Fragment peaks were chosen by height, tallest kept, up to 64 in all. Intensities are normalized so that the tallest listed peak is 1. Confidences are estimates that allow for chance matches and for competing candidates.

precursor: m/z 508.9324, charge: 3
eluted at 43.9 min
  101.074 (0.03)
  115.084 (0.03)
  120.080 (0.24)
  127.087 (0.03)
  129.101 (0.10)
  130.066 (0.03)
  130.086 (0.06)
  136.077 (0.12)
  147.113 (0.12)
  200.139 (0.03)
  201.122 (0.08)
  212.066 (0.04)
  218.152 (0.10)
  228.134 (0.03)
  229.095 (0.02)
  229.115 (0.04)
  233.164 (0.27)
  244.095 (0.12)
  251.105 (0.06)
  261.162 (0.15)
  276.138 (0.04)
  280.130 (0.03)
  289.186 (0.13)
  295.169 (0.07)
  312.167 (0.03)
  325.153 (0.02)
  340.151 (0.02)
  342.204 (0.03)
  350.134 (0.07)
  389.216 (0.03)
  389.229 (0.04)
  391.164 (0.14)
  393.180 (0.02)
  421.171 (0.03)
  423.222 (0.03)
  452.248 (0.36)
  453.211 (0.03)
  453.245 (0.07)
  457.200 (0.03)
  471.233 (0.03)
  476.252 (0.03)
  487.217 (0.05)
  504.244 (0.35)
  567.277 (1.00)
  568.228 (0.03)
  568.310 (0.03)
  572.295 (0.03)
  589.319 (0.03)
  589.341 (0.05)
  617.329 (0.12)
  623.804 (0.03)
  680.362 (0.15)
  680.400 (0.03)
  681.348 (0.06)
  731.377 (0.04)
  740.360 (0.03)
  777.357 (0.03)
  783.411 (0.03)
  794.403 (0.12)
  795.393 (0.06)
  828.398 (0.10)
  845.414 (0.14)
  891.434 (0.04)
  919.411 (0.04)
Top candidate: LFQDINNLDYAAK [very strong]
Modifications: none
Formula: C69H105N17O22
Calculated mass: 1523.7620 Da
Backbone bonds with an ion: 12 of 12
Fragment matches:
  101.074 (0.03) = unknown
  115.084 (0.03) = unknown
  120.080 (0.24) = imm. F
  127.087 (0.03) = unknown
  129.101 (0.10) = y1-H2O
  130.066 (0.03) = unknown
  130.086 (0.06) = y1-NH3
  136.077 (0.12) = imm. Y
  147.113 (0.12) = y1
  200.139 (0.03) = y2-H2O
  201.122 (0.08) = y2-NH3
  212.066 (0.04) = unknown
  218.152 (0.10) = y2
  228.134 (0.03) = int. IN
  229.095 (0.02) = int. NN
  229.115 (0.04) = unknown
  233.164 (0.27) = a2
  244.095 (0.12) = unknown
  251.105 (0.06) = unknown
  261.162 (0.15) = b2
  276.138 (0.04) = unknown
  280.130 (0.03) = unknown
  289.186 (0.13) = y3
  295.169 (0.07) = unknown
  312.167 (0.03) = unknown
  325.153 (0.02) = unknown
  340.151 (0.02) = unknown
  342.204 (0.03) = unknown
  350.134 (0.07) = int. DYA
  389.216 (0.03) = b3
  389.229 (0.04) = unknown
  391.164 (0.14) = unknown
  393.180 (0.02) = unknown
  421.171 (0.03) = int. DYAA
  423.222 (0.03) = unknown
  452.248 (0.36) = y4
  453.211 (0.03) = unknown
  453.245 (0.07) = unknown
  457.200 (0.03) = int. DINN
  471.233 (0.03) = y12+++
  476.252 (0.03) = a4
  487.217 (0.05) = b4-NH3
  504.244 (0.35) = b4
  567.277 (1.00) = y5
  568.228 (0.03) = unknown
  568.310 (0.03) = unknown
  572.295 (0.03) = unknown
  589.319 (0.03) = unknown
  589.341 (0.05) = unknown
  617.329 (0.12) = b5
  623.804 (0.03) = y11-H2O++
  680.362 (0.15) = y6
  680.400 (0.03) = unknown
  681.348 (0.06) = unknown
  731.377 (0.04) = b6
  740.360 (0.03) = unknown
  777.357 (0.03) = unknown
  783.411 (0.03) = unknown
  794.403 (0.12) = y7
  795.393 (0.06) = unknown
  828.398 (0.10) = b7-NH3
  845.414 (0.14) = b7
  891.434 (0.04) = y8-NH3
  919.411 (0.04) = unknown

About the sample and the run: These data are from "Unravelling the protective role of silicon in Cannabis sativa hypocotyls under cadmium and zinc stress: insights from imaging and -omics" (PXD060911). Species of origin: Cannabis sativa. The study asks how cadmium and zinc stress affect bast fibre formation in young hemp hypocotyls, and whether silicon protects against them. Plants were grown as control, silicon alone, cadmium, cadmium plus silicon, zinc, and zinc plus silicon, with 4 biological replicates each. Hypocotyl cell wall proteins were extracted in fractions and analysed by proteomics alongside microscopy. Conditions of this sample: material: hypocotyl; treatment: cadmium + silicon. Enzyme: trypsin. Mass spectrometer TripleTOF 6600, fragmentation CID.